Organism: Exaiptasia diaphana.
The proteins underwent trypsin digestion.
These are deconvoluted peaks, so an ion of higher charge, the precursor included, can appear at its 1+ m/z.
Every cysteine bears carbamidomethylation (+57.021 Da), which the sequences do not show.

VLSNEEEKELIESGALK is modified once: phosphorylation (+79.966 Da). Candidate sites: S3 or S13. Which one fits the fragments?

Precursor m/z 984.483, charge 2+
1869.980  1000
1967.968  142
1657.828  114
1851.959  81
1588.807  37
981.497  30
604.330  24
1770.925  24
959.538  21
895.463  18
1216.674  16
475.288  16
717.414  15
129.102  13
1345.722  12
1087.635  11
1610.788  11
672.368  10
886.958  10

The modification is assigned to S3: VLS[Phospho]NEEEKELIESGALK. ion(s): y6 at 604.330, y9 at 959.538 and y14 at 1588.807 | fits: S3 | does not fit: S13.

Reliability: confident
Assignments: 129.102 -> y1-H2O, 475.288 -> y5, 604.330 -> y6, 717.414 -> y7, 959.538 -> y9, 1087.635 -> y10, 1216.674 -> y11, 1345.722 -> y12, 1588.807 -> y14, 1610.788 -> b15-H3PO4, 1657.828 -> y15-H3PO4, 1770.925 -> y16-H3PO4, 1967.968 -> p